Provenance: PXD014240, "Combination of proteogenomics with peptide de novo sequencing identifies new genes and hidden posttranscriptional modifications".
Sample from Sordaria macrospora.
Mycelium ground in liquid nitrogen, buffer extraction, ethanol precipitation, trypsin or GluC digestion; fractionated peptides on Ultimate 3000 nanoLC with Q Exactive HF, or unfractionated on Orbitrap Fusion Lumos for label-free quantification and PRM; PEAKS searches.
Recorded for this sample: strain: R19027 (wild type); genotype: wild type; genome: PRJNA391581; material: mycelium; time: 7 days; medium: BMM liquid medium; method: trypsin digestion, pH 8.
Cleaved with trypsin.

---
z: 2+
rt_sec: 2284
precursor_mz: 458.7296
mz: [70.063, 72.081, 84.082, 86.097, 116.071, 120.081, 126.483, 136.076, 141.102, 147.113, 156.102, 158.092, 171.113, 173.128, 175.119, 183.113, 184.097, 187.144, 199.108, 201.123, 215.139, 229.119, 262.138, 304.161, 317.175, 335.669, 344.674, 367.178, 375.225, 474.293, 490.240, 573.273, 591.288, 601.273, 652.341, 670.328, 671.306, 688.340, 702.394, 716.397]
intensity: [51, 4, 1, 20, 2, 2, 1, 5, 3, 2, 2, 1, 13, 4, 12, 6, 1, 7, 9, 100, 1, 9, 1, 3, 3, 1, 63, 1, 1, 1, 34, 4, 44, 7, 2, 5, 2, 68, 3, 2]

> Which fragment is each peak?
175.12 (y(1) +R); 304.16 (y(2) +E); 490.24 (y(3) +W); 591.29 (y(4) +T); 688.34 (y(5) +P); 344.67 (y(5)++); 229.12 (b(2) +DL); 158.09 (y(1)-NH3); 573.27 (y(4)-H2O); 670.33 (y(5)-H2O); 335.67 (y(5)-H2O++); 201.12 (a(2)); 171.11 (internal PT-CO); 199.11 (internal PT); 70.06 (immonium P); 86.10 (immonium L/I)

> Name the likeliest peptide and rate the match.
1. DLPTWER [very strong]